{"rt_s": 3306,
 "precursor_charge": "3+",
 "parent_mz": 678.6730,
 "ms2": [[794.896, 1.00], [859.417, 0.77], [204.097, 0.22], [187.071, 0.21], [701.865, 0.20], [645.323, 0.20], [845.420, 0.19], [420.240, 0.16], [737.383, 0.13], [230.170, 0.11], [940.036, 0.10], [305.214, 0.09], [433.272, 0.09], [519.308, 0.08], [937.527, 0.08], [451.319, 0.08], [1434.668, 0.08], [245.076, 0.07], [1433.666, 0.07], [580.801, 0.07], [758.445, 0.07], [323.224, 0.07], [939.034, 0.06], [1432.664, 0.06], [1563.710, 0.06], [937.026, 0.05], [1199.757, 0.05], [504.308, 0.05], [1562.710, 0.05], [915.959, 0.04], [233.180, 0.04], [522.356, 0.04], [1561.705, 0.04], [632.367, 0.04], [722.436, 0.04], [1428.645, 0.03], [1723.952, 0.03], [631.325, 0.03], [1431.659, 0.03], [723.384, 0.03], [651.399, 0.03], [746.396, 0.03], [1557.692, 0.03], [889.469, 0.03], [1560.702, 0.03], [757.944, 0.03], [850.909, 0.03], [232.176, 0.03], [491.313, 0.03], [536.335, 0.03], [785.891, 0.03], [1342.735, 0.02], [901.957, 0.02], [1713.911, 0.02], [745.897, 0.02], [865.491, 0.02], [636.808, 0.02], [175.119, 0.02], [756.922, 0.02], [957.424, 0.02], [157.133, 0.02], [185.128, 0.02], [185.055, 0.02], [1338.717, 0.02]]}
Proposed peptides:
1. [+304.2071]-QAQQERDELADEIAN - 0.99
Bond coverage: 11 of 14
Protein: Myosin-9 (MYH9, P35579)
Location: 1698-1712
Species: Homo sapiens
Order not fixed by the main ion series: Q4-E5, R6-D7, A14-N15
Interpreted peaks:
204.097	y2
433.272	b1
504.308	b2
632.367	b3
889.469	b5
580.801	b7++
645.323	b8++
701.865	b9++
737.383	b10++
794.896	b11++
859.417	b12++
915.959	b13++
187.071	y2-NH3
636.808	b8-NH3++
785.891	b11-H2O++
850.909	b12-NH3++
157.133	internal-LA-CO
185.128	internal-LA
245.076	internal-DE
305.214	whole tag

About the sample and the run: Sampled organism(s): Homo sapiens. Digest: trypsin. How were the spectra acquired? On Orbitrap Exploris 480, using HCD.